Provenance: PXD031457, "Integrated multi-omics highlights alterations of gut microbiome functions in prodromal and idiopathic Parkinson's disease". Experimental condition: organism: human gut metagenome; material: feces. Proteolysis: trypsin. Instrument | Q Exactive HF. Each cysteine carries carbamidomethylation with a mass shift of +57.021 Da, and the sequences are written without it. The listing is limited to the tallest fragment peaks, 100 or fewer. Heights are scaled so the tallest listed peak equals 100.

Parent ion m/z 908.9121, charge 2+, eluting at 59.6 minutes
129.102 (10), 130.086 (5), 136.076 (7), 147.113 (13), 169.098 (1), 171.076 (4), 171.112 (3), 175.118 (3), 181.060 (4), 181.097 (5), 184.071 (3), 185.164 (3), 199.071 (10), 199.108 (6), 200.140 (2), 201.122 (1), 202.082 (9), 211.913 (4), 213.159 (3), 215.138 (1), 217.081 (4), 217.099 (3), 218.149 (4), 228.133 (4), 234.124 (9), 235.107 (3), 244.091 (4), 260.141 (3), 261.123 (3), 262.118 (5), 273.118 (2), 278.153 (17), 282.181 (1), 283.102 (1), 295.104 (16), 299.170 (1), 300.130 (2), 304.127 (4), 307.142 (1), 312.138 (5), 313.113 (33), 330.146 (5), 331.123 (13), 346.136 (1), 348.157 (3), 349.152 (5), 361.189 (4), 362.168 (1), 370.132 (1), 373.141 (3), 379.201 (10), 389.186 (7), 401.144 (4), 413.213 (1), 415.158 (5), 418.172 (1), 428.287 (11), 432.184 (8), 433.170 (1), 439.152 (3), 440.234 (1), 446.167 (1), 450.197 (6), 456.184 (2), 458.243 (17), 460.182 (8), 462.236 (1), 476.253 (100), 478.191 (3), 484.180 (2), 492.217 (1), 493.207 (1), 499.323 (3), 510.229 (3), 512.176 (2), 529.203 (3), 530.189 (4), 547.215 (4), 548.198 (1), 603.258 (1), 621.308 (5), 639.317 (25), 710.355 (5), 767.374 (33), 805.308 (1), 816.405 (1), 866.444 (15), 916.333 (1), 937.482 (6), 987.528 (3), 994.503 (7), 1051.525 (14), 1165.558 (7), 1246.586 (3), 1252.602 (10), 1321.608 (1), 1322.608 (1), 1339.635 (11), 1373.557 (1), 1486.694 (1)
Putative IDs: {"ESNFSSNGGAVGAYPTMK": "99%"}
Calculated mass: 1815.8098 Da
Precursor error: -0.1 ppm
Intensity explained: 77%
Cleavages seen: 16 of 17
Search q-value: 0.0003
Precursor neutral mass: 1815.810 Da
Residues the ladder does not order: E1-S2
Fragment ions: 476.253 is y4, 767.374 is y7, 313.113 is b3-H2O, 639.317 is y5, 278.153 is y2, 458.243 is y4-H2O, 866.444 is y8, 1051.525 is y11, 331.123 is b3, 147.113 is y1, 1339.635 is y14, 1252.602 is y13, 129.102 is y1-H2O, 379.201 is y3, 199.071 is b2-H2O, 202.082 is SN internal, 234.124 is NF-CO internal, 460.182 is b4-H2O, 994.503 is y10, 136.076 is imm(Y), 1165.558 is y12, 937.482 is y9, 199.108 is PT internal, 450.197 is a4, 621.308 is y5-H2O, 349.152 is SNF internal, 262.118 is NF internal, 710.355 is y6, 181.097 is PT-H2O internal, 312.138 is PTM-H2O internal, 330.146 is PTM internal, 130.086 is y1-NH3, 547.215 is b5-H2O, 361.189 is y3-H2O, 217.081 is b2, 228.133 is GAV internal, 478.191 is b4, 260.141 is y2-H2O, 235.107 is FS internal, 261.123 is y2-NH3, 184.071 is SN-H2O internal, 171.112 is AV internal, 300.130 is NGGA internal, 1486.694 is y15, 346.136 is SSNG internal, 548.198 is b5-NH3, 1322.608 is y14-NH3, 805.308 is b8-H2O, 362.168 is YPT internal, 1321.608 is y14-H2O, 299.170 is AVGA internal